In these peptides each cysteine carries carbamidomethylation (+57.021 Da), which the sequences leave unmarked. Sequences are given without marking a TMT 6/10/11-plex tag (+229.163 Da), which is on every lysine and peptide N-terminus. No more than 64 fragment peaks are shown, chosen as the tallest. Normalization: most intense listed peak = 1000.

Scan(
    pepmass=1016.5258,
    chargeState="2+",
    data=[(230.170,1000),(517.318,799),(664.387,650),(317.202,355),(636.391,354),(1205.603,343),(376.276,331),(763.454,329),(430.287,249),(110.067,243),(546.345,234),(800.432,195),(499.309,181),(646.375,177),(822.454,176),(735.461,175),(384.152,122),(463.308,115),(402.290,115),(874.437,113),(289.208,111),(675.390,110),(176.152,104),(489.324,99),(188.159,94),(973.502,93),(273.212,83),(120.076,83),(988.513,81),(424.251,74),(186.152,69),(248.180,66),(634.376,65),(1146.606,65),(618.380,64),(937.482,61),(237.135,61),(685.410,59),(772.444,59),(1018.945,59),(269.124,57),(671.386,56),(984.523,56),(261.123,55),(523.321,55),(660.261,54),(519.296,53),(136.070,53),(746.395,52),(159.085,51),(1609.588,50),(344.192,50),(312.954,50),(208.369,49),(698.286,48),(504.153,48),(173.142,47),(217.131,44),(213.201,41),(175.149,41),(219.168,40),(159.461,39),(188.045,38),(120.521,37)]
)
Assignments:
whole tag 230.17
int(PGN) 269.12
a_1 289.21
b_1 317.20
y_1 376.28
int(PGND) 384.15
a_2 402.29
b_2 430.29
y_2 463.31
a_3 489.32
b_3-H2O 499.31
b_3 517.32
y_3-CH4SO 546.35
a_4 636.39
b_4-H2O 646.38
int(PGNDFE) 660.26
b_4 664.39
y_4-CH4SO 675.39
a_5 735.46
b_5 763.45
y_5-CH4SO 822.45
y_6-CH4SO 937.48
p-CH4SO^2 984.52
b_9 1146.61
y_9-CH4SO 1205.60
Likeliest peptide: SLSFVPGNDFEM[Oxidation]SK [99%]
Monoisotopic mass: 2031.0389 Da
Precursor mass error: -0.9 ppm
Share of listed intensity explained: 70%
Bond coverage: 8 of 13
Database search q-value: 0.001
Residues the ladder does not order: P6-D9, F10-M12

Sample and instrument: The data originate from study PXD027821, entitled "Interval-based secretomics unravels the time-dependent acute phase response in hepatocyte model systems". Biological source: Homo sapiens. Sample conditions: material: secretome (cell culture supernatant). Protein digestion was performed with trypsin. Source instrument: Q Exactive.